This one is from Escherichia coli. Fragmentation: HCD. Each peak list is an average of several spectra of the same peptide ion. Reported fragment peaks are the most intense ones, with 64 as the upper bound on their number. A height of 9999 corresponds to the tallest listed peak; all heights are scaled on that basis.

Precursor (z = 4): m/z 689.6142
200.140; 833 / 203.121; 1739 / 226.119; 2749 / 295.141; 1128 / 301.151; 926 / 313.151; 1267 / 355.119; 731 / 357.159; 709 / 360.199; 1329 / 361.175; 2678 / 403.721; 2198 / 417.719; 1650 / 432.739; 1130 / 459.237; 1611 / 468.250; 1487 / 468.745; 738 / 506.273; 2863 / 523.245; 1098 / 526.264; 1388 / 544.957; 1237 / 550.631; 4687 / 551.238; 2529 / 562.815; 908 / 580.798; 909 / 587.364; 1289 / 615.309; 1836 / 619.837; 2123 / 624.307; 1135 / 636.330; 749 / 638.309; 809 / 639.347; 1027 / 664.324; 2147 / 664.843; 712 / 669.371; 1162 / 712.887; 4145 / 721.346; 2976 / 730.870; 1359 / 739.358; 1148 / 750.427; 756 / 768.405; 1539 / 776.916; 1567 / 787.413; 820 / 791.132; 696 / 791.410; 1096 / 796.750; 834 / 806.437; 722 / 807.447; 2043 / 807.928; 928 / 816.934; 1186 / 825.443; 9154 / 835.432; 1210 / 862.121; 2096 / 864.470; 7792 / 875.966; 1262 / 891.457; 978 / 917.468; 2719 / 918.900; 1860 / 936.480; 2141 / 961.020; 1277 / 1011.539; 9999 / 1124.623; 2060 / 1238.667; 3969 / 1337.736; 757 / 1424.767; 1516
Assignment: AVPVC[+57.0215]GHLGLTPQ[+0.9840]SVNIFGGYKVQGR, confident
PTMs: carbamidomethylation on C5 and deamidation on Q13
Calculated mass: 2754.4276 Da
Cleavages seen: 13 of 25
From protein: 3-methyl-2-oxobutanoate hydroxymethyltransferase (panB, P31057)
Order taken from the database: A1-H7, L10-Q13, K22-V23, Q24-R26
Fragment assignments: internal-SVN 301.151; internal-C[+57.0215]GH 355.119; internal-PVC[+57.0215] 357.159; y3 360.199; b7(2+) 361.175; b8(2+) 417.719; y8(2+) 432.739; y9(2+) 506.273; internal-PVC[+57.0215]GH 551.238; y10(2+) 562.815; y5 587.364; y11(2+) 619.837; internal-PVC[+57.0215]GHL 664.324; y12(2+) 669.371; y13(2+) 712.887; b7 721.346; y6 750.427; y14-H2O(2+) 768.405; y7 807.447; y15-H2O(2+) 816.934; y8 864.470; b9 891.457; y9 1011.539; y10 1124.623; y11 1238.667; y12 1337.736; y13 1424.767